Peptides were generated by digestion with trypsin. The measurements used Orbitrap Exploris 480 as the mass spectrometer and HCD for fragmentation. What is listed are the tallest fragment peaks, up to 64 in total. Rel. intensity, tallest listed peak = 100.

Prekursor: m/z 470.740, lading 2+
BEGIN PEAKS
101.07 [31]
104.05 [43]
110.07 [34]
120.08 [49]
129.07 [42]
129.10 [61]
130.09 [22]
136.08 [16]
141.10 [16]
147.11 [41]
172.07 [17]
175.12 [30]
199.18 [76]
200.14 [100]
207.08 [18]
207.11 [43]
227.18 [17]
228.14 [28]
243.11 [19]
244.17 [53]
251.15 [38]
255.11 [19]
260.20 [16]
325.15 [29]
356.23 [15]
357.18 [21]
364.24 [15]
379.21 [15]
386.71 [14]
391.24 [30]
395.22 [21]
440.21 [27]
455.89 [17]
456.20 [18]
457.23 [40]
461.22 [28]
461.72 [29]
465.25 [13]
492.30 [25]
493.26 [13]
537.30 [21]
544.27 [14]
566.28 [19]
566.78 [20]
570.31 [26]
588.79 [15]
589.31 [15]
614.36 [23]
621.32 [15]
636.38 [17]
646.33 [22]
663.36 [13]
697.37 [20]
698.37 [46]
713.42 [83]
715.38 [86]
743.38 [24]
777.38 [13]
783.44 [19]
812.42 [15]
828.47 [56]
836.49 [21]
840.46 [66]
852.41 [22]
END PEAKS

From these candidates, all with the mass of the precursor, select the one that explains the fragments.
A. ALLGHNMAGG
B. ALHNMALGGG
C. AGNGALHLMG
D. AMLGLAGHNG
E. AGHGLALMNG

Best fit: C
b and y ions matched to peaks: 1 for A, 0 for B, 8 for C, 0 for D and 2 for E.

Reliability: 99%
Fragment ions:
m/z 207.08: y2
m/z 457.23: y4
m/z 570.31: y5
m/z 698.37: y7
m/z 812.42: y8
m/z 129.07: b2
m/z 243.11: b3
m/z 621.32: b7
m/z 852.41: y9-NH3
m/z 101.07: a2
m/z 104.05: imm M
m/z 110.07: imm H